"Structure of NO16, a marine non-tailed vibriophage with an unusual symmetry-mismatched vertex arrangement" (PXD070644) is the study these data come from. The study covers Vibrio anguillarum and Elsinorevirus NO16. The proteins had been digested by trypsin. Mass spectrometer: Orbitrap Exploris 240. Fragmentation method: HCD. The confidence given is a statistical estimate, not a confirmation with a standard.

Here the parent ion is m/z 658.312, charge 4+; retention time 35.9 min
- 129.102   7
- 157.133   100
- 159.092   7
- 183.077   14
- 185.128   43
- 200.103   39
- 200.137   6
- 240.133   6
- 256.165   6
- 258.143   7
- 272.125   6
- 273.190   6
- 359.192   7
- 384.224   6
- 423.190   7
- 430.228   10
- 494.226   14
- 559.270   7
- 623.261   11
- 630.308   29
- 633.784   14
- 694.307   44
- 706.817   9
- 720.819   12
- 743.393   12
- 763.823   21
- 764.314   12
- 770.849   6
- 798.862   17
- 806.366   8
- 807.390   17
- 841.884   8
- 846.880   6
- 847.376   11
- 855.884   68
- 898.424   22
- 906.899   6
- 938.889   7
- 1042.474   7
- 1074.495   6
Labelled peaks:
mz,ion
423.190,y3 +M[Oxidation]EK
494.226,y4 +A
694.307,y6 +AE
807.390,y7 +I
938.889,y18++
185.128,b2 +AI
256.165,b3 +A
384.224,b4 +Q
129.102,y1-H2O
258.143,y2-H2O
359.192,y3-CH4SO
430.228,y4-CH4SO
559.270,y5-CH4SO
630.308,y6-CH4SO
743.393,y7-CH4SO
906.899,y18-CH4SO++
157.133,a2
200.103,internal AQ
272.125,internal AEA
Sequence: AIAQVGTISANSDSSVGNIIAEAM[Oxidation]EK, carrying a calcium ion in place of two protons (+37.947 Da) at an undetermined site
Estimated confidence: tentative
Other contenders: -
Neutral mass: 2629.219 Da